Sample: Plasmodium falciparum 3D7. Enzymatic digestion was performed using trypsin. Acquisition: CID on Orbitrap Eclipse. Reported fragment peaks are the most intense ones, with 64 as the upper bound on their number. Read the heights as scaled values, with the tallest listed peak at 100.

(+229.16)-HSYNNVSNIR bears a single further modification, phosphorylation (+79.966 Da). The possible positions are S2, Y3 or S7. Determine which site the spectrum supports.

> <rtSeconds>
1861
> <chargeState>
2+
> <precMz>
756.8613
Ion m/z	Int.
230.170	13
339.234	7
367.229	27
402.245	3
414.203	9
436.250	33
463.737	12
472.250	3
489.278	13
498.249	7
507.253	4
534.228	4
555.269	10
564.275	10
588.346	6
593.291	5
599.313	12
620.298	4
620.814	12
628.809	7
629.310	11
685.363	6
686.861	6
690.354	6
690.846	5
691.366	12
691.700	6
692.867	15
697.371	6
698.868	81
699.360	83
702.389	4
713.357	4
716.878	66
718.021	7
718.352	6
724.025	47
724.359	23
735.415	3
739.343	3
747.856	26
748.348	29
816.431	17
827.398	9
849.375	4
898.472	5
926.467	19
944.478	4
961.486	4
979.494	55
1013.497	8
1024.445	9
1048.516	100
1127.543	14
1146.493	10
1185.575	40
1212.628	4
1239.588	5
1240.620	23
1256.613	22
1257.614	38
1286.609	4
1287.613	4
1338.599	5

Site assignment: S2 ((+229.16)-HS(+79.97)YNNVSNIR). What is seen for b2 at 534.228 and y8 at 979.494 fits S2 and does not fit Y3. S2 accounts for y4 at 489.278, y7 at 816.431 and y8 at 979.494, which S7 cannot do.

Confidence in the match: confident
Marked peaks:
  230.17 tag ion
  339.23 a1
  367.23 b1
  402.25 y3
  414.20 b5-H3PO4^2
  436.25 b2-H3PO4
  463.74 b6-H3PO4^2
  472.25 y4-NH3
  489.28 y4
  507.25 b7-H3PO4^2
  534.23 b2
  564.28 b8-H3PO4^2
  588.35 y5
  599.31 b3-H3PO4
  620.81 b9-H3PO4^2
  685.36 y6-NH3
  702.39 y6
  713.36 b4-H3PO4
  747.86 prec-H2O^2
  748.35 prec-NH3^2
  816.43 y7
  827.40 b5-H3PO4
  926.47 b6-H3PO4
  961.49 y8-H2O
  979.49 y8
  1013.50 b7-H3PO4
  1024.45 b6
  1048.52 y9-H3PO4
  1127.54 b8-H3PO4
  1146.49 y9
  1240.62 b9-H3PO4
  1338.60 b9